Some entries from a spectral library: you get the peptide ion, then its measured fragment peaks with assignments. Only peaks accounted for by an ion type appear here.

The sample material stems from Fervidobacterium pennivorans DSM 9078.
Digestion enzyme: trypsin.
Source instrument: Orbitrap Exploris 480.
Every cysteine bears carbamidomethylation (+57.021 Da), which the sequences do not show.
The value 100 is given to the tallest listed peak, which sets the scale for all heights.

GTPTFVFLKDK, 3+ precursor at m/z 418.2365
120.0806 100 Imm-F
129.1021 97 y1-H2O
130.0863 21 y1-NH3
131.0813 92 a2
147.1127 37 y1
159.0764 58 b2
171.1125 63 int. TP-CO
181.0968 28 int. TP-H2O
199.1073 43 int. TP
219.1493 18 int. FV-CO
221.1283 41 int. TF-CO
242.1863 15 int. LK
244.1300 14 y2-H2O
247.1433 21 int. FV
249.1241 23 int. TF
262.1383 31 y2
328.1655 20 int. PTF-H2O
346.1783 20 int. PTF
365.5459 24 y9+++
372.2239 11 y3-H2O
390.2333 38 y3
394.2134 12 int. FVF
445.2442 17 int. PTFV
503.3176 27 y4
650.3854 57 y5
749.4534 47 y6
896.5228 33 y7
997.5729 23 y8
Conf.: 0.99

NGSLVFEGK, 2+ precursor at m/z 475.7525
120.0807 30 Imm-F
129.1021 96 y1-H2O
130.0862 32 y1-NH3
147.1127 100 y1
172.0715 16 b2
204.1347 23 y2
480.2451 27 y4
579.3138 22 y5
Conf.: 0.99

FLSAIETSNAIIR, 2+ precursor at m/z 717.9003
120.0806 84 Imm-F
131.0812 16 int. SA-CO
159.0763 35 int. SA
175.1187 17 y1
233.1644 70 a2
261.1583 48 b2
272.1609 13 int. LSA
330.1810 20 b3-H2O
348.1906 15 b3
401.2183 25 b4-H2O
673.3981 24 y6
774.4471 51 y7
903.4869 100 y8
1016.5723 52 y9
1087.6080 27 y10
1174.6398 80 y11
Conf.: 0.99

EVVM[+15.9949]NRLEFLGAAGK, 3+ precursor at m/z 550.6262
120.0806 100 Imm-F
129.1020 85 y1-H2O
130.0861 18 y1-NH3
147.1126 32 y1
186.1231 14 y2-H2O
201.1231 78 a2
204.1340 40 y2
211.1068 10 b2-H2O
229.1168 16 b2
275.1707 27 y3
310.1764 10 b3-H2O
403.2295 42 y5
516.3152 15 y6
588.3286 19 y11++
629.8490 18 y12-CH4SO++
661.8458 26 y12++
663.3812 17 y7
679.3802 25 y13-CH4SO++
711.3812 28 y13++
969.4825 18 b8-H2O
Conf.: 0.99